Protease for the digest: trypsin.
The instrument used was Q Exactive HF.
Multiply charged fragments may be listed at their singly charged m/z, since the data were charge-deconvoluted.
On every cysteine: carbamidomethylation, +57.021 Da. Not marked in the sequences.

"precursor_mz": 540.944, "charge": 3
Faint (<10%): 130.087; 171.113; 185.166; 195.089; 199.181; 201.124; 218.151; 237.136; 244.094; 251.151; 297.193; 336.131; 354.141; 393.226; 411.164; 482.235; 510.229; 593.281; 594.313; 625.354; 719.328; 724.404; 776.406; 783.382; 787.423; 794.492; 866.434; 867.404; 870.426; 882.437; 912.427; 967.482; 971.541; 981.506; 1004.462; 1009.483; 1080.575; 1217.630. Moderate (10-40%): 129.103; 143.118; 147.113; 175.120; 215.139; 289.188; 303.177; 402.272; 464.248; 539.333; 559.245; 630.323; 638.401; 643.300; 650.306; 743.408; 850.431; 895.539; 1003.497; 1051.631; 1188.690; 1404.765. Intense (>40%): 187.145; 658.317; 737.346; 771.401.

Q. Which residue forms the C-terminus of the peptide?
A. The residue is arginine (R).

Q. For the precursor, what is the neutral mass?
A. Neutral mass = 3 × (m/z − 1.00728) = 1619.810 Da.

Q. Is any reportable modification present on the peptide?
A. The answer is no.

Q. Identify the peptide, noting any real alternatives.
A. {"RDDTAVLISGETSTR": 0.99}

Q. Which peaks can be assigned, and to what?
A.
| m/z | ion |
|---|---|
| 737.346 | y7 |
| 658.317 | b6 |
| 771.401 | b7 |
| 650.306 | y6 |
| 559.245 | b5 |
| 850.431 | y8 |
| 743.408 | a7 |
| 630.323 | a6 |
| 464.248 | y4 |
| 175.120 | y1 |
| 593.281 | y5 |
| 719.328 | y7-H2O |
| 1217.630 | y12-NH3 |

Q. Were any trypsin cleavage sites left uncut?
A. 1 missed: after R1.

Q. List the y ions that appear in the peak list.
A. y1, y4, y5, y6, y7 and y8.

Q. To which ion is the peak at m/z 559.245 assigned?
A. That's b5 at m/z 559.245, in other words the first 5 residues (RDDTA), charge 1+.